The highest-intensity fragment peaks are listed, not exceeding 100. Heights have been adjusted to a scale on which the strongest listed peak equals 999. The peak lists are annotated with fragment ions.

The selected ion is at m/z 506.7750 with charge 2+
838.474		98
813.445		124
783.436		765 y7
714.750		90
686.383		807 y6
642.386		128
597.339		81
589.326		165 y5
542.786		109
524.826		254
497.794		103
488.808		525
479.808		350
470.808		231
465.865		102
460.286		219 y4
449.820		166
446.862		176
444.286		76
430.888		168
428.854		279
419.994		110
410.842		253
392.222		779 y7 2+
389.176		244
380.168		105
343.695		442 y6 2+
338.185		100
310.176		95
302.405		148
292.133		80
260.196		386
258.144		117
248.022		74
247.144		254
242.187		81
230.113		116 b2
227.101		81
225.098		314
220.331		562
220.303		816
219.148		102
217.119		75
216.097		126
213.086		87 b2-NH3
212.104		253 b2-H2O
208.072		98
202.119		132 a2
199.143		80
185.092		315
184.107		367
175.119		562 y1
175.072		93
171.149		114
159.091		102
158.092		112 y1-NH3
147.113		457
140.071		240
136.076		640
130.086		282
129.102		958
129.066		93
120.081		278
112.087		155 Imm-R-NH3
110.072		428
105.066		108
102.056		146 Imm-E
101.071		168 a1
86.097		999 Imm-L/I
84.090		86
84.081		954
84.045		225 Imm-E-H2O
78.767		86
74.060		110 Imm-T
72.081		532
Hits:
1) QTPPEATLR: 99%
PTMs: none
Formula: C43H73N13O15
Theoretical neutral mass: 1011.5349 Da
Share of listed intensity explained: 32%
Backbone bonds with an ion: 5 of 8
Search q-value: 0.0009
Protein match: Putative glycosyltransferase HOC1 (HOC1, P47124)
Protein positions: 107-115
Species: Saccharomyces cerevisiae
Measured neutral mass: 1011.535 Da

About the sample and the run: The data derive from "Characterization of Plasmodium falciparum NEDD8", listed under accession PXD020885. Sample species: Saccharomyces cerevisiae. Recorded for this sample: strain: BY4741; material: anti-HA immunoprecipitate of cell lysate; genotype: wild type; treatment: anti-HA immunoprecipitation; medium: YPD; extract: in-gel tryptic digest. Proteolysis: trypsin. Instrument: Q Exactive HF, HCD.